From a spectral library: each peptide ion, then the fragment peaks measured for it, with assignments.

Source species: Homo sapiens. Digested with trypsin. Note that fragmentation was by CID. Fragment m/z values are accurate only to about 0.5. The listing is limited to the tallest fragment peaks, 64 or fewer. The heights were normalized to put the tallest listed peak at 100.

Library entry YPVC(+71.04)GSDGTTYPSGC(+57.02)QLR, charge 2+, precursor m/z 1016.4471
630.27[6]
633.36[6] (y5)
779.37[7]
793.27[17] (b7)
794.35[8] (b7 iso1)
817.45[100] (y7)
818.45[42] (y7 iso1)
819.44[11]
828.57[4]
831.52[43]
832.51[20]
833.67[6]
836.77[5]
837.61[8]
926.65[5]
933.57[4]
935.18[16] (y17++)
936.12[7]
980.52[25] (y8)
981.55[16] (y8 iso1)
982.60[4]
984.29[11]
985.55[7]
989.00[4]
994.55[14]
995.55[5]
998.57[27]
999.63[17]
1000.56[4]
1034.40[5] (b10-H2O)
1035.48[4]
1081.55[17] (y9)
1082.54[11] (y9 iso1)
1083.60[4]
1095.63[7]
1096.58[4]
1179.56[6]
1182.63[4] (y10)
1183.55[7]
1184.58[6]
1197.63[11] (b11-H2O)
1198.52[7]
1201.55[4]
1215.52[12] (b11)
1216.58[9] (b11 iso1)
1239.62[28] (y11)
1240.73[15] (y11 iso1)
1241.66[8]
1253.73[12]
1254.77[5]
1354.78[7] (y12)
1355.83[5] (y12 iso1)
1441.75[5] (y13)
1442.85[3] (y13 iso1)
1498.74[14] (y14)
1499.80[10] (y14 iso1)
1500.85[6]
1512.84[4]
1672.89[15] (y15)
1673.83[13] (y15 iso1)
1674.85[7]
1675.82[3]
1772.03[5]
1772.87[4]
Conf.: 90%